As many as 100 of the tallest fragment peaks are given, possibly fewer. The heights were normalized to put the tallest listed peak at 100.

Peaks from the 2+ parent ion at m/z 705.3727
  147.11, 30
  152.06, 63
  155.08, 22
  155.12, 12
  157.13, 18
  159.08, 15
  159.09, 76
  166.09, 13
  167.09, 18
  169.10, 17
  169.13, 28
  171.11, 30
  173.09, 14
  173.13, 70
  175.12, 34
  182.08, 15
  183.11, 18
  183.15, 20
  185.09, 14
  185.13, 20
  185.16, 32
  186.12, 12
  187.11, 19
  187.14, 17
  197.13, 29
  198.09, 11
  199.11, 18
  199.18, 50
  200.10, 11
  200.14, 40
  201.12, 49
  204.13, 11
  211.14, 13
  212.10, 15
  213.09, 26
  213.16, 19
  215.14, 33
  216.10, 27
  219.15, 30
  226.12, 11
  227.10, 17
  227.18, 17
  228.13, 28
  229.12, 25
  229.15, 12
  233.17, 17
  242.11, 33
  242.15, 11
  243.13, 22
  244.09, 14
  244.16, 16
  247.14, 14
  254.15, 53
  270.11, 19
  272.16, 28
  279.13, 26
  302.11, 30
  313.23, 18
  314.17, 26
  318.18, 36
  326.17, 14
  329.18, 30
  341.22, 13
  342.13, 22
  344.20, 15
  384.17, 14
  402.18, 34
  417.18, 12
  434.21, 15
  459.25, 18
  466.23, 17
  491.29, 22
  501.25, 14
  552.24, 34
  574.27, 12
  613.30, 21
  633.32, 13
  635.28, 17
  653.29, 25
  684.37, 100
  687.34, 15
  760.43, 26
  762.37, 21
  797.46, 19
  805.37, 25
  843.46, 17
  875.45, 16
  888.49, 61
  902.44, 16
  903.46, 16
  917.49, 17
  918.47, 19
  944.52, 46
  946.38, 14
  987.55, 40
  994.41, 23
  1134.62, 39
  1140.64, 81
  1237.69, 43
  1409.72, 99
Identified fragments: 175.12 = y1 +R; 684.37 = y6; 797.46 = y7 +I; 944.52 = y8 +F; 1140.64 = y10 +PV; 1237.69 = y11 +P; 270.11 = b2 +[+57.0215]-DP; 466.23 = b4 +PV; 613.30 = b5 +F; 242.11 = a2
Hits:
- [+57.0215]-DPPVFIPTPVDR	80%
- D[+57.0215]PPVFIPTPVDR	10%
Too few site-determining ions to place the modification firmly.
Protein: MKIAA0225 protein (Nup205, Q6ZQG1)
Protein positions: 1663-1674
Protein's organism: Mus musculus
Measured neutral mass: 1408.731 Da

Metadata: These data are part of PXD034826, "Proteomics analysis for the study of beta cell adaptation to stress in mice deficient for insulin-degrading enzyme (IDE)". The specimen is from Mus musculus. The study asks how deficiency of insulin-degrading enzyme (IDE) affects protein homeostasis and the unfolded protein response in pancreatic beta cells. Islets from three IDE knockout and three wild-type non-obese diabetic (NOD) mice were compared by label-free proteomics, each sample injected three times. Islets (~100 per mouse) lysed in RIPA, ethanol-precipitated, reduced/alkylated (TCEP/CAA), trypsin digested; nanoLC on 50 cm C18 column, 180 min gradient, Q Exactive Plus, top-10 data-dependent HCD, triplicate injections. Experimental condition: strain: NOD; material: pancreatic islets. The proteins were cleaved with trypsin. Where isotope peaks gave a fragment's charge, it was converted to its singly charged m/z.